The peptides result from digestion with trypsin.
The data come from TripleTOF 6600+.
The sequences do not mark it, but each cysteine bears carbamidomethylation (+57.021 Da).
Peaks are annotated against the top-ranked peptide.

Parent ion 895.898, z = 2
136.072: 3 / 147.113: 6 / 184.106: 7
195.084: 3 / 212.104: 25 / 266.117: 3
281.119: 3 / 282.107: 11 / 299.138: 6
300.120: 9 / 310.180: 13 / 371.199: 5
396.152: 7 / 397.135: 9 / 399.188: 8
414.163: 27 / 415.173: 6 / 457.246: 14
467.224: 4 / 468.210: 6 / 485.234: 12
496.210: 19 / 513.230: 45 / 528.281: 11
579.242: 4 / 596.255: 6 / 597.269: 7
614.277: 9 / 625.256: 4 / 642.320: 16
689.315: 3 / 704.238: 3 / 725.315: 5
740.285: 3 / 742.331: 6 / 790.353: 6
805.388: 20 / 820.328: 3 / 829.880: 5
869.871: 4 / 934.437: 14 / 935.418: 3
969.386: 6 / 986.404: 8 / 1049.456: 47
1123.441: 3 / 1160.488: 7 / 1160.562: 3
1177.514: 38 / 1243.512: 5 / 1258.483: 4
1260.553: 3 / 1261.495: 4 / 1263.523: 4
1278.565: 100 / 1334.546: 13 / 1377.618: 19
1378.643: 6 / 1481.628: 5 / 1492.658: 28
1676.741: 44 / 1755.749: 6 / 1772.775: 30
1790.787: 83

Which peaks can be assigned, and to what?
147.113 y1+ +K, 310.180 y2+ +Y, 457.246 y3+ +F, 528.281 y4+ +A, 642.320 y5+ +N, 805.388 y6+ +Y, 934.437 y7+ +E, 1049.456 y8+ +D, 1177.514 y9+ +Q, 1278.565 y10+ +T, 1377.618 y11+ +V, 689.315 y11++, 1492.658 y12+ +D, 790.353 y13++ +S, 1676.741 y14+ +P, 212.104 b2+ +NP, 299.138 b3+ +S, 414.163 b4+ +D, 513.230 b5+ +V, 614.277 b6+ +T, 742.331 b7+ +Q, 986.404 b9+ +DE, 1263.523 b11+ +YN, 1334.546 b12+ +A, 1481.628 b13+ +F, 1160.488 y9-NH3+, 1260.553 y10-H2O+, 829.880 y14-H2O++, 281.119 b3-H2O+, 282.107 b3-NH3+, 396.152 b4-H2O+, 397.135 b4-NH3+, 496.210 b5-NH3+, 725.315 b7-NH3+, 969.386 b9-NH3+, 184.106 a2+, 485.234 a5+, 1790.787 parent+, 300.120 PSD internal, 399.188 PSDV internal

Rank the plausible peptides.
1. NPSDVTQDEYNAFYK, probability 0.99

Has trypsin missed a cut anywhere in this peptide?
Missed sites: 0.

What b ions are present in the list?
b2, b3, b4, b5, b6, b7, b9, b11, b12 and b13.

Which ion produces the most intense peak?
The ion at m/z 1278.565 is y10+, corresponding to the last 10 residues (TQDEYNAFYK), charge 1+.

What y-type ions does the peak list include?
y1, y2, y3, y4, y5, y6, y7, y8, y9, y10, y11, y12, y13 and y14.